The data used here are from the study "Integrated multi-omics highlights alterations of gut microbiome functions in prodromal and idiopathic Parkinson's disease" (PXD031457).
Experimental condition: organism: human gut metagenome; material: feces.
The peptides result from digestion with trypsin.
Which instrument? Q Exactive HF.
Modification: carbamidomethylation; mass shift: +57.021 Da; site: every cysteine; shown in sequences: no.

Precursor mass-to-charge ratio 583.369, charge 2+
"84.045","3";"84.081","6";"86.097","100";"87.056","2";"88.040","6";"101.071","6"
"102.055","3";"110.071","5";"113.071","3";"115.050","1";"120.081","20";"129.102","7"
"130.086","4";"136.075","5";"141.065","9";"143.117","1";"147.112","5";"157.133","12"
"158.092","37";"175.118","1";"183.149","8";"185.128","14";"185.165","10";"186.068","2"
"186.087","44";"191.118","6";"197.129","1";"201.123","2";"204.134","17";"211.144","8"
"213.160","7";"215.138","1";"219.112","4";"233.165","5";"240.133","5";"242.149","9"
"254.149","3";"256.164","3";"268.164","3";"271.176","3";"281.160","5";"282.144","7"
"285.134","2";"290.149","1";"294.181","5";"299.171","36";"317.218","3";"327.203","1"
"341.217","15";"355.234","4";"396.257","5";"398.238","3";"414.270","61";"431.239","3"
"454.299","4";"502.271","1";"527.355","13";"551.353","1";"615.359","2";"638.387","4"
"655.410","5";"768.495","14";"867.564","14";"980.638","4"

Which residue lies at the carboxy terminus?
That is lysine (K).

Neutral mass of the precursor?
Evaluating 2 × (m/z − 1.00728) gives 1164.723 Da.

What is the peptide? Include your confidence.
1. NAIVLQLPIGK (confident, 99%)

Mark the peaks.
y1 (147.112), y2 (204.134), y3 (317.218), y4 (414.270), y5 (527.355), y6 (655.410), y7 (768.495), y8 (867.564), b2 (186.087), b3 (299.171), b4 (398.238), y1-H2O (129.102), y1-NH3 (130.086), y4-H2O (396.257), y6-NH3 (638.387), b3-H2O (281.160), b3-NH3 (282.144), a1 (87.056), a2 (158.092), a3 (271.176), internal AI-CO (157.133), internal LP-CO (183.149), internal AI (185.128), internal IV-CO (185.165), internal LP (211.144), internal IV (213.160), internal LQ (242.149), internal PIG (268.164), internal VLQ (341.217), internal LQL (355.234), internal IVLQ (454.299), imm(Q-NH3) (84.045), imm(K-NH3) (84.081), imm(L/I) (86.097), imm(Q) (101.071)

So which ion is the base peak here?
m/z 86.097 is labelled imm(L/I), which refers to the immonium ion of leucine or isoleucine.

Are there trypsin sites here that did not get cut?
None present.

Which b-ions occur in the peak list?
b2, b3 and b4.

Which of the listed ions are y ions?
y1, y2, y3, y4, y5, y6, y7 and y8.